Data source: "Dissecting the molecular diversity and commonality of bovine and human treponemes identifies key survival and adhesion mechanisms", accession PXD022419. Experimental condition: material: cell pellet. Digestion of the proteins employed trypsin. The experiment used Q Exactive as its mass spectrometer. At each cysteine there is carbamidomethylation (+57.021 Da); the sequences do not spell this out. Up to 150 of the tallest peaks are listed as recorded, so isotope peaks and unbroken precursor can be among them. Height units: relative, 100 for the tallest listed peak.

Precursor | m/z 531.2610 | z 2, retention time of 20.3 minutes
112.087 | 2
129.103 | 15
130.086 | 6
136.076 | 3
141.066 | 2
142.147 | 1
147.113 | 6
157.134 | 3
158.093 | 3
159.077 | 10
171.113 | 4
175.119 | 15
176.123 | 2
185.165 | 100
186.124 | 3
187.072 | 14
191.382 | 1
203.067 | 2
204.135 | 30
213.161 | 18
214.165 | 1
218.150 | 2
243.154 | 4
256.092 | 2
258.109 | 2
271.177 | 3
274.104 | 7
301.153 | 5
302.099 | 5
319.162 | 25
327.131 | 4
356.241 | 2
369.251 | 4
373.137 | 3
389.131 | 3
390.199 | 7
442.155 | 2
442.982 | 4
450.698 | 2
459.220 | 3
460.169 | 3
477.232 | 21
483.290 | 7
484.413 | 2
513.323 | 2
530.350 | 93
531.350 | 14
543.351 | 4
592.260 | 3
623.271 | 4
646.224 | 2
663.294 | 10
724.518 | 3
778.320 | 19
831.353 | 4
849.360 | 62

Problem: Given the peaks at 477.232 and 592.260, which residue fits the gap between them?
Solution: The peaks are 115.028 apart, matching aspartate (D) with residue mass 115.027.

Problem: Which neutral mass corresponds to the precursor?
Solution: 1060.507 Da, obtained as 2 × (m/z − 1.00728).

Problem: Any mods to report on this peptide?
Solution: No.

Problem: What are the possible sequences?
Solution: VIADADSADGK (almost certain)

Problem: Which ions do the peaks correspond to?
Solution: 185.165: a2 | 849.360: y9 | 204.135: y2 | 319.162: y3 | 477.232: y5 | 778.320: y8 | 213.161: b2 | 129.103: y1-H2O | 187.072: int AD | 663.294: y7 | 159.077: int SA | 274.104: int ADS | 390.199: y4 | 147.113: y1 | 130.086: y1-NH3 | 301.153: y3-H2O | 302.099: int DAD | 831.353: y9-H2O | 186.124: y2-H2O | 592.260: y6 | 389.131: int DADS | 373.137: int ADAD | 459.220: y5-H2O | 258.109: int ADA | 203.067: int DS | 256.092: int ADS-H2O | 141.066: int SA-H2O | 214.165: b2 M+1

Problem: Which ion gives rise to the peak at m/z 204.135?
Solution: The identity of the m/z 204.135 peak is y2: the last 2 residues (GK), charge 1+.

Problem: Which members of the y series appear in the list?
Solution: y1, y2, y3, y4, y5, y6, y7, y8 and y9.

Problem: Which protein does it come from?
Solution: Thioredoxin family protein (FUT82_06380, A0A0B7GQA7, Treponema phagedenis), residues 29 to 39.

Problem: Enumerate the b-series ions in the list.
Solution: b2.